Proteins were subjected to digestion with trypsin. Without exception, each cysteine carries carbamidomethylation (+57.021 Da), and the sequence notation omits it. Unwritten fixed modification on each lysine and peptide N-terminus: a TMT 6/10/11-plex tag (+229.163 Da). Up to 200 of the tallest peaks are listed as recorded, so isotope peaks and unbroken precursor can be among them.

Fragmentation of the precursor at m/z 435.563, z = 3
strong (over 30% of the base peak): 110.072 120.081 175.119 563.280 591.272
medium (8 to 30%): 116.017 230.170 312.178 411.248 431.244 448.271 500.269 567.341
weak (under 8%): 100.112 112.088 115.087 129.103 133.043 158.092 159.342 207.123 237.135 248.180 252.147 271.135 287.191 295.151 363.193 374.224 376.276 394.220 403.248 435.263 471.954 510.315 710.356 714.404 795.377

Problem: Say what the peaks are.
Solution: 175.119 is y1 +R; 312.178 is y2 +H; 411.248 is y3 +V; 510.315 is y4 +V; 567.341 is y5 +G; 714.404 is y6 +F; 287.191 is b1 +G; 374.224 is b2 +S; 431.244 is b3 +G; 591.272 is b4 +C; 158.092 is y1-NH3; 295.151 is y2-NH3; 394.220 is y3-NH3; 403.248 is a3; 563.280 is a4; 237.135 is int(VH); 110.072 is imm. H; 112.088 is imm. R-NH3; 120.081 is imm. F; 133.043 is imm. C(cam); 230.170 is whole tag

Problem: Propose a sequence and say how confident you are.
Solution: GSGCFGVVHR [almost certain, 99%]

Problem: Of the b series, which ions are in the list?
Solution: b1, b2, b3 and b4.

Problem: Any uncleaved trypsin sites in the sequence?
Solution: Zero.

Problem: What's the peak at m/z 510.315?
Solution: m/z 510.315 = y4; the last 4 residues (VVHR), charge 1+.

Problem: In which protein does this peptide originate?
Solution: Non-receptor tyrosine-protein kinase TNK1 (TNK1, Q13470), residues 123 to 132.